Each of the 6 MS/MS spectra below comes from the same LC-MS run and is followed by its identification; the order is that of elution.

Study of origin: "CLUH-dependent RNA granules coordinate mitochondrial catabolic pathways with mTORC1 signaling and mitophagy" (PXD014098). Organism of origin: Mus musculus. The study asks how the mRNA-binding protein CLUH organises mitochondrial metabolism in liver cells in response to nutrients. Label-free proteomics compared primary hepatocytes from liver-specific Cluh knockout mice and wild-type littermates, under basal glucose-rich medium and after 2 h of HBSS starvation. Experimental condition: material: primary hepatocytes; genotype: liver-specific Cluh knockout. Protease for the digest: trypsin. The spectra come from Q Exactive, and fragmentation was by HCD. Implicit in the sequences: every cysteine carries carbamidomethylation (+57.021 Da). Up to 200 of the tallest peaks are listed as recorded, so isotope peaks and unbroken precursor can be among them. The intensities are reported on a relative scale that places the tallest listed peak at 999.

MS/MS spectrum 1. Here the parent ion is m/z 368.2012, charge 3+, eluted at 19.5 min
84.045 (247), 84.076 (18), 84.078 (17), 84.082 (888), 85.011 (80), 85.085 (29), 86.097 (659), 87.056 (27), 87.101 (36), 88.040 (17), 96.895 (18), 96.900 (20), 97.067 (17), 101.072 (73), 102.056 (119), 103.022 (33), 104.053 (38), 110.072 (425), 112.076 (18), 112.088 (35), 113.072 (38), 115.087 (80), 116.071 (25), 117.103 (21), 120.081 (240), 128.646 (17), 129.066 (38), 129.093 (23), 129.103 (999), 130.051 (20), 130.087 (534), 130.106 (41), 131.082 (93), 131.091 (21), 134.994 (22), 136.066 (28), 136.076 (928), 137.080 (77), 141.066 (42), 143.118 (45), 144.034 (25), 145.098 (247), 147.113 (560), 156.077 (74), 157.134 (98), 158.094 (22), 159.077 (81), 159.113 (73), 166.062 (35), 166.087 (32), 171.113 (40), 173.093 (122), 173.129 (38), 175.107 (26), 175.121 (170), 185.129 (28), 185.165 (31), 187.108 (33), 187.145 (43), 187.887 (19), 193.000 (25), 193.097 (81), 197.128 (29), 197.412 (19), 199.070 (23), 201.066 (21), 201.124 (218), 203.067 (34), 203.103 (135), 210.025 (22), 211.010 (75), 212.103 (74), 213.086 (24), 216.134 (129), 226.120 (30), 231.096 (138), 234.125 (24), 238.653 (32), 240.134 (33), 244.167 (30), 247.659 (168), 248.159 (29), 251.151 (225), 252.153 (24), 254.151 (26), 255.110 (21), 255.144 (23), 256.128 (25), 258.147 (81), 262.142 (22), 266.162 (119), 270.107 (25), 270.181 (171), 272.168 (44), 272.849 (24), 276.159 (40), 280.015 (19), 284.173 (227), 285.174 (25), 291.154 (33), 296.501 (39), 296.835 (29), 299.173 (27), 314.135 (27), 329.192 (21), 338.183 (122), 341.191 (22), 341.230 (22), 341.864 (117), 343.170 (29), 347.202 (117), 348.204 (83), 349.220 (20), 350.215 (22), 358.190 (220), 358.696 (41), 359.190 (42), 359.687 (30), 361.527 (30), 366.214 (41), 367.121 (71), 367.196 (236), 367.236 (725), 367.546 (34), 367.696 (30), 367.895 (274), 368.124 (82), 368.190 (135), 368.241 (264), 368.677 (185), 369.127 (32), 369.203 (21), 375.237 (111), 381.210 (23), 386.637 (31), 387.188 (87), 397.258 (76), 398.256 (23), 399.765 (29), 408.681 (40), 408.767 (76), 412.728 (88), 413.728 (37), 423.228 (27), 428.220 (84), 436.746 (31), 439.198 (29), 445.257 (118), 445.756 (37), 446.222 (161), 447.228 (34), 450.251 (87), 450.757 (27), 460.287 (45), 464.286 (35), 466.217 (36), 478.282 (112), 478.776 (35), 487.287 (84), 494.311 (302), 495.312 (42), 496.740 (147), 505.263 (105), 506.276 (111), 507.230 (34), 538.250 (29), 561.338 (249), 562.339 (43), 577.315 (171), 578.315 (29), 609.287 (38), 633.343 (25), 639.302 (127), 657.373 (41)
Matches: {"SKTEYPLHK": 0.99}
Theoretical neutral mass: 1101.5819 Da; Precursor mass error: -0.1 ppm; Explained intensity: 43%; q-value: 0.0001; From protein: Rabankyrin-5 (Ankfy1, Q810B6); Taxon: Mus musculus
Peak annotations: 147.11 y1 +K, 284.17 y2 +H, 397.26 y3 +L, 494.31 y4 +P, 247.66 y4++, 657.37 y5 +Y, 329.19 y5++, 216.13 b2 +SK, 446.22 b4 +TE, 609.29 b5 +Y, 129.10 y1-H2O, 130.09 y1-NH3, 266.16 y2-H2O, 299.17 b3-H2O, 428.22 b4-H2O, 348.20 int(PLH), 84.05 imm E-H2O, 84.08 imm K-NH3, 86.10 imm L/I, 102.06 imm E, 110.07 imm H, 136.08 imm Y, 85.09 imm K-NH3 isotope, 87.10 imm L/I isotope, 130.11 y1-H2O isotope, 131.09 y1-NH3 isotope, 137.08 imm Y isotope, 248.16 y4++ isotope, 285.17 y2 isotope, 447.23 b4 isotope, 495.31 y4 isotope

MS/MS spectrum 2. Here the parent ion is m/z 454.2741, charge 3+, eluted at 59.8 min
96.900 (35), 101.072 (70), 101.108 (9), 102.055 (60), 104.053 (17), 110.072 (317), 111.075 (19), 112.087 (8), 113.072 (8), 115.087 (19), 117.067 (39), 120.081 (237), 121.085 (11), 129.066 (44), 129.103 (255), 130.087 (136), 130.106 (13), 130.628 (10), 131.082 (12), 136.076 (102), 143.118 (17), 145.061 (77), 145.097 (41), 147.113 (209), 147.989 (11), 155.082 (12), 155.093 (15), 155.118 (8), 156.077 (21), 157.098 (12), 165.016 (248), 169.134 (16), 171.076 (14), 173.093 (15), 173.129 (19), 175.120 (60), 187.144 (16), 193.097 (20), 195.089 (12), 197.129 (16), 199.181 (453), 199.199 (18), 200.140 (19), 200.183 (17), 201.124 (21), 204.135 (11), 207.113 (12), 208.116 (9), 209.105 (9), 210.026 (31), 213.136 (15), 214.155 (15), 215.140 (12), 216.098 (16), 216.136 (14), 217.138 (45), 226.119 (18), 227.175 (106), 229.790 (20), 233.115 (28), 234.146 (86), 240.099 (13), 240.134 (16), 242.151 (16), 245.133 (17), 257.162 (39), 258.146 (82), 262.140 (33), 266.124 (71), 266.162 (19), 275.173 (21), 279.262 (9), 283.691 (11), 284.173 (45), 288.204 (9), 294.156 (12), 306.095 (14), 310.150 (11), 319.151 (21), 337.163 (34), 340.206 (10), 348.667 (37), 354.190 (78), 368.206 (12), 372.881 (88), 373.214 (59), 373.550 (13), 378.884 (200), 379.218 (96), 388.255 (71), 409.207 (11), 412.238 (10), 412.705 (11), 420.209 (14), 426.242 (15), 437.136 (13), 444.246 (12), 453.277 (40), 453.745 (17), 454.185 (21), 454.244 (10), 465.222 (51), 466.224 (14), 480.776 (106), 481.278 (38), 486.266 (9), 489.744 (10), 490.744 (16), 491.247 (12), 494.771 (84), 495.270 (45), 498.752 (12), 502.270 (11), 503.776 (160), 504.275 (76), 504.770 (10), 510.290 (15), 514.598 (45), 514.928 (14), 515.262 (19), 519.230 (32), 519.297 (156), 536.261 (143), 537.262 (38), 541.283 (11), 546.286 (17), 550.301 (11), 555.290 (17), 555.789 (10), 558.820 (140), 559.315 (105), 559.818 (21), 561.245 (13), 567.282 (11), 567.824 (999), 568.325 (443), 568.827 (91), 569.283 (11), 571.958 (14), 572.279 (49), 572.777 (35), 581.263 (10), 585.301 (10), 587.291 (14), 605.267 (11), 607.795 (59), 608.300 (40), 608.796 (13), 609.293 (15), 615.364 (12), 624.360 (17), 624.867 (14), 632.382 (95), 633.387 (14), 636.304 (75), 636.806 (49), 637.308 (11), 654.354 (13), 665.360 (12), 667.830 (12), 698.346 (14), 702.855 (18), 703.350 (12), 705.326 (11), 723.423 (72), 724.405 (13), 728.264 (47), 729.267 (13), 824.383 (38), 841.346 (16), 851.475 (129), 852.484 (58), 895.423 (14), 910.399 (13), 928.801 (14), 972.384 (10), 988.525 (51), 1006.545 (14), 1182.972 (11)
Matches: {"LLPQRVLEQHK": 0.99}
Theoretical neutral mass: 1359.7987 Da; Precursor mass error: +1.3 ppm; Explained intensity: 45%; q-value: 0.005
Peak annotations: 147.11 y1 +K, 284.17 y2 +H, 654.35 y5 +LEQ, 519.30 y8++ +QRV, 567.82 y9++ +P, 378.88 y9+++, 624.36 y10++ +L, 227.18 b2 +LL, 129.10 y1-H2O, 130.09 y1-NH3, 266.16 y2-H2O, 262.14 y4-H2O++, 368.21 y6-H2O++, 510.29 y8-H2O++, 558.82 y9-H2O++, 615.36 y10-H2O++, 199.18 a2, 101.07 imm Q, 101.11 imm K, 102.06 imm E, 110.07 imm H, 112.09 imm R-NH3, 111.08 imm H isotope, 130.11 y1-H2O isotope, 200.18 a2 isotope, 379.22 y9+++ isotope, 568.33 y9++ isotope, 568.83 y9++ 2nd isotope, 624.87 y10++ isotope

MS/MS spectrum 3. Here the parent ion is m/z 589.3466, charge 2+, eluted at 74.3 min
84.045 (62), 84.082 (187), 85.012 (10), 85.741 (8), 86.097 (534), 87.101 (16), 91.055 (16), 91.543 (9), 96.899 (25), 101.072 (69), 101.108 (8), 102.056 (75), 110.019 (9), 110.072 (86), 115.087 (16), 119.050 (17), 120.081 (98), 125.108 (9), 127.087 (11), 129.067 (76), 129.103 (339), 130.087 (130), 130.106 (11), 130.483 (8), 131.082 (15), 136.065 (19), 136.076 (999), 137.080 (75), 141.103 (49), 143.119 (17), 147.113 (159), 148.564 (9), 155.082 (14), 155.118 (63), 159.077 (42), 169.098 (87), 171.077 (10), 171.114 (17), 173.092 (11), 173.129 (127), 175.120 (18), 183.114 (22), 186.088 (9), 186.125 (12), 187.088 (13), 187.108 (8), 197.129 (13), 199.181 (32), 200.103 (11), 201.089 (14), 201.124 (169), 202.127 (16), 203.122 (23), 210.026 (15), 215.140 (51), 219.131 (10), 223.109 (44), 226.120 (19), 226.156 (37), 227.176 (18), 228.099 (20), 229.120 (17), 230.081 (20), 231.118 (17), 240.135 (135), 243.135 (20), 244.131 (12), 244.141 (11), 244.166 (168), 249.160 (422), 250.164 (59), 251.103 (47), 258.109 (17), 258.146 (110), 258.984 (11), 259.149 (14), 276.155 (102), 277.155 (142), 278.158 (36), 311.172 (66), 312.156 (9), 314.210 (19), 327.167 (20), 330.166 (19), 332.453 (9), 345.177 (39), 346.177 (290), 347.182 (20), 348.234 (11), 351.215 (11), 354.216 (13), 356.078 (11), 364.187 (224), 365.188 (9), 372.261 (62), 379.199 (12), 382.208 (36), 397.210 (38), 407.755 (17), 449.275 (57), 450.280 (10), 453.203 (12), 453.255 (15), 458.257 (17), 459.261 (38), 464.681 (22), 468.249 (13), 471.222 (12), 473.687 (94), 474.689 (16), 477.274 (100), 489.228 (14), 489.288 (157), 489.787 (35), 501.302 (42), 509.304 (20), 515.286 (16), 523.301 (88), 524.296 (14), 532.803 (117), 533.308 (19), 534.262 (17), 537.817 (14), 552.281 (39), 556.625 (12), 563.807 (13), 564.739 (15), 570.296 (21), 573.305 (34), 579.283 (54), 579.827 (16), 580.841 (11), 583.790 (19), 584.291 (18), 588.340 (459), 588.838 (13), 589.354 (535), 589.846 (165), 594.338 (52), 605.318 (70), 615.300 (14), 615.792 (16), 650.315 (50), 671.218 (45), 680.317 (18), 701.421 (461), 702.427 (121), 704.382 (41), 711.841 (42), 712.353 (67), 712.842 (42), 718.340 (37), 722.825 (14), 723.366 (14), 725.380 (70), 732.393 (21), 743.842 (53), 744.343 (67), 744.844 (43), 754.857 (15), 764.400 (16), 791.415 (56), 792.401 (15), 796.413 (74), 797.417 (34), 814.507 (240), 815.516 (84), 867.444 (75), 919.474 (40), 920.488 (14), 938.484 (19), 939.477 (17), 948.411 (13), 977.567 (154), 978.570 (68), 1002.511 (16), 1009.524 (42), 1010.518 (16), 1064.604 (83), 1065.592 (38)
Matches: {"LSYLLSEKPK": 0.99}
Theoretical neutral mass: 1176.6754 Da; Precursor mass error: +2.7 ppm; Explained intensity: 60%; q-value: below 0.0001; From protein: FAST kinase domain-containing protein 4 (Tbrg4, Q91YM4); Taxon: Mus musculus
Peak annotations: 147.11 y1 +K, 244.17 y2 +P, 372.26 y3 +K, 501.30 y4 +E, 701.42 y6 +LS, 351.22 y6++, 814.51 y7 +L, 407.76 y7++, 977.57 y8 +Y, 489.29 y8++, 1064.60 y9 +S, 532.80 y9++, 201.12 b2 +LS, 364.19 b3 +Y, 477.27 b4 +L, 129.10 y1-H2O, 130.09 y1-NH3, 226.16 y2-H2O, 524.30 y9-NH3++, 183.11 b2-H2O, 346.18 b3-H2O, 459.26 b4-H2O, 173.13 a2, 449.28 a4, 199.18 int(LL-CO), 223.11 int(SY-CO), 227.18 int(LL), 240.14 int(EK-H2O), 249.16 int(YL-CO), 251.10 int(SY), 258.15 int(EK), 277.16 int(YL), 312.16 int(LSE-H2O), 314.21 int(LLS), 327.17 int(SEK-H2O), 330.17 int(LSE), 345.18 int(SEK), 84.05 imm E-H2O, 84.08 imm K-NH3, 86.10 imm L/I, 101.11 imm K, 102.06 imm E, 136.08 imm Y, 87.10 imm L/I isotope, 130.11 y1-H2O isotope, 137.08 imm Y isotope, 202.13 b2 isotope, 250.16 int(YL-CO) isotope, 259.15 int(EK) isotope, 278.16 int(YL) isotope, 347.18 b3-H2O isotope, 365.19 b3 isotope, 450.28 a4 isotope, 489.79 y8++ isotope, 533.31 y9++ isotope, 702.43 y6 isotope, 815.52 y7 isotope, 978.57 y8 isotope

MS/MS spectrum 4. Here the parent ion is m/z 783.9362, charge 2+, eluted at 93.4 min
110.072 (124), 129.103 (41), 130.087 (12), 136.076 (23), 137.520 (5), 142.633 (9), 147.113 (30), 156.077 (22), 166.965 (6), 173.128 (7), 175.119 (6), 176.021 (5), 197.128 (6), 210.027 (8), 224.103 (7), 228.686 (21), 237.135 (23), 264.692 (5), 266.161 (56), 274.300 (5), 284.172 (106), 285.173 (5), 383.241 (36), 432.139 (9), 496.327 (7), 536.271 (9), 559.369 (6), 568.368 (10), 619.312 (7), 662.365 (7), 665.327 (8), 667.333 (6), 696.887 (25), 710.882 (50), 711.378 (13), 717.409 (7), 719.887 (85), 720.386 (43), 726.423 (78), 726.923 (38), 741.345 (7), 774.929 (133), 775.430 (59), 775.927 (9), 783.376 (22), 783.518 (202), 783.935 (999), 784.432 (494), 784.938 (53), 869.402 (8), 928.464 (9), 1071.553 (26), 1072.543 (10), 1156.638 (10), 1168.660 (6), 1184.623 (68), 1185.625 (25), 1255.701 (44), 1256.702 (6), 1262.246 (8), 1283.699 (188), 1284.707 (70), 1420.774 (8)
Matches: {"DSGGDVTRIGLIVHK": 0.90}
Theoretical neutral mass: 1565.8526 Da; Precursor mass error: +3.4 ppm; Explained intensity: 83%; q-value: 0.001; From protein: 4-hydroxy-2-oxoglutarate aldolase, mitochondrial (Hoga1, Q9DCU9); Taxon: Mus musculus
Peak annotations: 147.11 y1 +K, 284.17 y2 +H, 383.24 y3 +V, 496.33 y4 +I, 568.37 y10++, 726.42 y14++, 432.14 b5, 1071.55 b11, 536.27 b11++, 1184.62 b12 +I, 1283.70 b13 +V, 1420.77 b14 +H, 710.88 b14++, 129.10 y1-H2O, 130.09 y1-NH3, 266.16 y2-H2O, 559.37 y10-H2O++, 717.41 y14-H2O++, 1156.64 a12, 1255.70 a13, 774.93 precursor-H2O++, 783.94 precursor++, 237.14 int(VH), 110.07 imm H, 285.17 y2 isotope, 711.38 b14++ isotope, 726.92 y14++ isotope, 775.43 precursor-H2O++ isotope, 775.93 precursor-H2O++ 2nd isotope, 784.43 precursor++ isotope, 784.94 precursor++ 2nd isotope, 1185.63 b12 isotope, 1256.70 a13 isotope, 1284.71 b13 isotope

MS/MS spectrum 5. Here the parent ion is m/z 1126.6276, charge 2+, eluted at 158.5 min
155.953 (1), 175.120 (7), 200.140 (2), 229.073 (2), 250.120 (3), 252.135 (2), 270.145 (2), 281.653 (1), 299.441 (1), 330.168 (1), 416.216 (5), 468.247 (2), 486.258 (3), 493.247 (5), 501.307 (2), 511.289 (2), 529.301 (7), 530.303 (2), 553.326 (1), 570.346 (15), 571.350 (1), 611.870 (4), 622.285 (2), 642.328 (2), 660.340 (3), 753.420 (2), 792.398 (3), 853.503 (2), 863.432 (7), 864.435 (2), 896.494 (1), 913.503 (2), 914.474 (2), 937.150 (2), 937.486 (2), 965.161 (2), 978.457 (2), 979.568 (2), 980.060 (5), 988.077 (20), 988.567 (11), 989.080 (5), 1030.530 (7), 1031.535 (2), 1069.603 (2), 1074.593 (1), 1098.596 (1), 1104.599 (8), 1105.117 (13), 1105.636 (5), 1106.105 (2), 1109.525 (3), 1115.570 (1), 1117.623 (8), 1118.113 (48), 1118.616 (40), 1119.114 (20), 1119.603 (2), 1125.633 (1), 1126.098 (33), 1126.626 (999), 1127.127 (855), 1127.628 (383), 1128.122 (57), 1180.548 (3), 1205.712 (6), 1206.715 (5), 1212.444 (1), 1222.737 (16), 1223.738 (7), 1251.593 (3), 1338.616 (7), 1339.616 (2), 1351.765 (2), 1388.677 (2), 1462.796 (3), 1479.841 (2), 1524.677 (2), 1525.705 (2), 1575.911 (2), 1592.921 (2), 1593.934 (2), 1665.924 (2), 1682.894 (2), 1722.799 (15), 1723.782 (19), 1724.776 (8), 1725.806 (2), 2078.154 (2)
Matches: {"NYPATIIQEPLVLTEPARAR": 0.90}
Theoretical neutral mass: 2251.2325 Da; Precursor mass error: +3.6 ppm; Explained intensity: 92%; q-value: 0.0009; From protein: Dimethylglycine dehydrogenase, mitochondrial (Dmgdh, Q9DBT9); Taxon: Mus musculus
Peak annotations: 175.12 y1 +R, 570.35 y5, 1222.74 y11, 611.87 y11++, 1351.77 y12 +E, 1479.84 y13 +Q, 1592.92 y14 +I, 853.50 y15++ +I, 988.08 y18++ +PAT, 1069.60 y19++ +Y, 660.34 b6, 1030.53 b9 +IQE, 1682.89 b15, 2078.15 b19, 553.33 y5-NH3, 896.49 y8-NH3, 1205.71 y11-NH3, 1462.80 y13-NH3, 1575.91 y14-NH3, 979.57 y18-NH3++, 642.33 b6-H2O, 250.12 a2, 1117.62 precursor-H2O++, 1118.11 precursor-NH3++, 1126.63 precursor++, 252.14 int(PAT-H2O), 270.15 int(PAT), 468.25 int(IQEP), 571.35 y5 isotope, 1031.54 b9 isotope, 1118.62 precursor-NH3++ isotope, 1119.11 precursor-NH3++ 2nd isotope, 1127.13 precursor++ isotope, 1127.63 precursor++ 2nd isotope, 1128.12 precursor++ 3rd isotope, 1206.72 y11-NH3 isotope, 1223.74 y11 isotope, 1593.93 y14 isotope

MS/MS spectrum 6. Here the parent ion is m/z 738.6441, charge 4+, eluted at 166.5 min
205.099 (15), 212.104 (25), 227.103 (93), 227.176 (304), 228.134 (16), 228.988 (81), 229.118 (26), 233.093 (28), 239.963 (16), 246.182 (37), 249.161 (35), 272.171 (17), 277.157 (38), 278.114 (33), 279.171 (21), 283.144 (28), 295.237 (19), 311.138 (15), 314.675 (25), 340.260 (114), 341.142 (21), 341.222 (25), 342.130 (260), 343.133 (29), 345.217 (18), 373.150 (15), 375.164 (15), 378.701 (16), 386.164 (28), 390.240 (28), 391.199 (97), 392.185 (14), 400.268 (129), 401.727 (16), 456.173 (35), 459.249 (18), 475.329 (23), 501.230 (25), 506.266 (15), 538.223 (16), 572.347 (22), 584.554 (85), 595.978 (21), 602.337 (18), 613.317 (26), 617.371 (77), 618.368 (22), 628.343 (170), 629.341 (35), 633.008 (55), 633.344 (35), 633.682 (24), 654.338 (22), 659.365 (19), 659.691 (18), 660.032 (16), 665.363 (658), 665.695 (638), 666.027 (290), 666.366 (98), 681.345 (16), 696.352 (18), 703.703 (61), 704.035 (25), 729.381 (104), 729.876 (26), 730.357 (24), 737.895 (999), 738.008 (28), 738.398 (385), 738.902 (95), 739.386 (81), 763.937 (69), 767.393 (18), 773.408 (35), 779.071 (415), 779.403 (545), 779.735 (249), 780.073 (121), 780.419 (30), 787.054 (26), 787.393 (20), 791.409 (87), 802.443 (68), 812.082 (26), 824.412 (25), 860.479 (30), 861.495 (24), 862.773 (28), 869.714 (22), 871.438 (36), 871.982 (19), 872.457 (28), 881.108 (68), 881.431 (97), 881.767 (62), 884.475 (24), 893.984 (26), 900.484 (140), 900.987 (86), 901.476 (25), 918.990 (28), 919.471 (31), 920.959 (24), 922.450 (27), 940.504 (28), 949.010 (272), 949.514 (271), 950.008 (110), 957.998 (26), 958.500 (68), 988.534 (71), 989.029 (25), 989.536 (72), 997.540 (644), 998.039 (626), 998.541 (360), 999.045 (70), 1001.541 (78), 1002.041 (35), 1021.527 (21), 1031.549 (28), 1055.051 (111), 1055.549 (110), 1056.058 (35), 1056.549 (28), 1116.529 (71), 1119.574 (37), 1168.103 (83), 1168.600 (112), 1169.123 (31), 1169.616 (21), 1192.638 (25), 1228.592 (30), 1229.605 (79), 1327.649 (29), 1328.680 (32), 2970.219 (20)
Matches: {"LLIYNPEDPPGSEVLRIQDSLSDKPR": 0.99}
Theoretical neutral mass: 2950.5400 Da; Precursor mass error: +2.5 ppm; Explained intensity: 65%; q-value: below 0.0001; From protein: Serum paraoxonase/lactonase 3 (Pon3, Q62087); Taxon: Mus musculus
Peak annotations: 272.17 y2 +PR, 400.27 y3 +K, 802.44 y7, 401.73 y7++, 763.94 y13++, 871.98 y15++ +SE, 900.48 y16++ +G, 949.01 y17++ +P, 633.01 y17+++, 997.54 y18++ +P, 665.36 y18+++, 1055.05 y19++ +D, 703.70 y19+++, 1119.57 y20++ +E, 1168.10 y21++ +P, 779.07 y21+++, 871.44 y23+++ +YN, 227.18 b2 +LL, 340.26 b3 +I, 617.37 b5 +YN, 958.50 b8 +PED, 940.50 y17-NH3++, 988.53 y18-H2O++, 212.10 int(NP), 227.10 int(PE), 229.12 int(EV), 249.16 int(IY-CO), 277.16 int(IY), 278.11 int(YN), 342.13 int(PED), 390.24 int(LIY), 391.20 int(IYN), 456.17 int(NPED), 343.13 int(PED) isotope, 633.34 y17+++ isotope, 633.68 y17+++ 2nd isotope, 665.70 y18+++ isotope, 666.03 y18+++ 2nd isotope, 666.37 y18+++ 3rd isotope, 704.04 y19+++ isotope, 779.40 y21+++ isotope, 779.74 y21+++ 2nd isotope, 780.07 y21+++ 3rd isotope, 900.99 y16++ isotope, 949.51 y17++ isotope, 950.01 y17++ 2nd isotope, 989.03 y18-H2O++ isotope, 998.04 y18++ isotope, 998.54 y18++ 2nd isotope, 999.05 y18++ 3rd isotope, 1055.55 y19++ isotope, 1056.06 y19++ 2nd isotope, 1168.60 y21++ isotope